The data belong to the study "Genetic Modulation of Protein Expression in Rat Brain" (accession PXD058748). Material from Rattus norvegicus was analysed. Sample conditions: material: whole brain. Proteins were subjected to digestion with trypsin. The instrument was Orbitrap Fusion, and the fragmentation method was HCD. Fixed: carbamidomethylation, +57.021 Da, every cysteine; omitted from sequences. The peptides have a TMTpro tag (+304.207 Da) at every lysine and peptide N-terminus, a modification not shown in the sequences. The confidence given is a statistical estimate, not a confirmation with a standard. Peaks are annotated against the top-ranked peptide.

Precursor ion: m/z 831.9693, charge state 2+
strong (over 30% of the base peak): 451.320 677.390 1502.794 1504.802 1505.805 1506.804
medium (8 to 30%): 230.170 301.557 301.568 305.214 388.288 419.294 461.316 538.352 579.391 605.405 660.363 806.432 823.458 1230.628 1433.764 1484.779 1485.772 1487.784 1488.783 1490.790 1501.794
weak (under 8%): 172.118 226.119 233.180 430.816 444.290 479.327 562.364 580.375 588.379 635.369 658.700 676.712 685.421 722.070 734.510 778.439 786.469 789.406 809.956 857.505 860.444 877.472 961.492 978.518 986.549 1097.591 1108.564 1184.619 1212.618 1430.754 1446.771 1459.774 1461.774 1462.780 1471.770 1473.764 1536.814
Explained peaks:
305.214,tag ion
451.320,y1
461.316,b1
538.352,y2
562.364,b2
660.363,b3-NH3
677.390,b3
685.421,y3
778.439,a4
786.469,y4
789.406,b4-NH3
806.432,b4
823.458,prec-NH3++
857.505,y5
860.444,b5-NH3
877.472,b5
961.492,b6-NH3
978.518,b6
986.549,y6
1108.564,b7-NH3
1184.619,y8-H2O
1212.618,b8
Assignment: RTDEATFSK
Assignment confidence: firm
Molecular formula: C60[13C]14H121N15[15N]4O23; Monoisotopic mass: 1661.9234 Da; Mass error: +0.4 ppm; Backbone bonds with an ion: 8 of 8; Neutral mass: 1661.924 Da; Order taken from the database: none